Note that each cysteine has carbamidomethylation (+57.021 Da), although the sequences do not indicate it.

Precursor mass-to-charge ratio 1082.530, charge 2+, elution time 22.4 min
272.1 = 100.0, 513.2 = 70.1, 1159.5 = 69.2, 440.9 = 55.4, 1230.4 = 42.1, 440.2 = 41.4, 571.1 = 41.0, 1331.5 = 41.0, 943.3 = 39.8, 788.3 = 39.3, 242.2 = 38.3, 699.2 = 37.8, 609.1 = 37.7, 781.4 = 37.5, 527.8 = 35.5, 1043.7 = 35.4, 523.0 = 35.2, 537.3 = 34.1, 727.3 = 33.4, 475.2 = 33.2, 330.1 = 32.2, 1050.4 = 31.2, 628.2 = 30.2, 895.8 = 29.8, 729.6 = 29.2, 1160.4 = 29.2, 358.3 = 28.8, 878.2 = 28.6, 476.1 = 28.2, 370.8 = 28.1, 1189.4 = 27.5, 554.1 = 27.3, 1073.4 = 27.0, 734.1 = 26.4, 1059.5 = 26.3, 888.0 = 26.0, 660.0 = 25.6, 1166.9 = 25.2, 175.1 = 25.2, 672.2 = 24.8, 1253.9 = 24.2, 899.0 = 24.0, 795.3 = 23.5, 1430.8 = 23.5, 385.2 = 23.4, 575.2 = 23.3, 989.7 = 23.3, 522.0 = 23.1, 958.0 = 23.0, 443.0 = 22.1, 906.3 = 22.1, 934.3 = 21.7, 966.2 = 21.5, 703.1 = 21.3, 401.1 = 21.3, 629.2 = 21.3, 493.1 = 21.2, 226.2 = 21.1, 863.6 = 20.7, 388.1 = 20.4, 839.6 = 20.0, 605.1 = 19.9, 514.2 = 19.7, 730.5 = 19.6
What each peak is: 175.1 is y1 +R, 272.1 is y2 +P, 385.2 is y3 +I, 513.2 is y4 +Q, 628.2 is y5 +D, 727.3 is y6 +V, 943.3 is y8 +SE, 1159.5 is y10 +TD, 1230.4 is y11 +A, 1331.5 is y12 +T, 242.2 is b2 +LQ, 443.0 is b4 +SN, 571.1 is b5 +Q, 734.1 is b6 +Y, 934.3 is b8 +VT, 554.1 is b5-17, 906.3 is a8, 1073.4 is precursor-18^2+, 514.2 is y4 M+1, 1160.4 is y10 M+1
Assignment: LQSNQYVTATDSEVDQIPR (99%)
Modified residues: none | Chemical formula: C91H146N26O35 | Calculated mass: 2163.0444 Da | Matched intensity: 38% | Measured neutral mass: 2163.045 Da | Order not fixed by the main ion series: L1-Q2, S3-N4, T10-D11, S12-E13

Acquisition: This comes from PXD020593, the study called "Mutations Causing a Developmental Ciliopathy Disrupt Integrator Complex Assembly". The study's record names Drosophila melanogaster and Homo sapiens. Recorded for this sample: strain: S2. The digesting enzyme was trypsin. Acquisition was done on Orbitrap Fusion. MS2 resolution: low (0.5 m/z tolerance).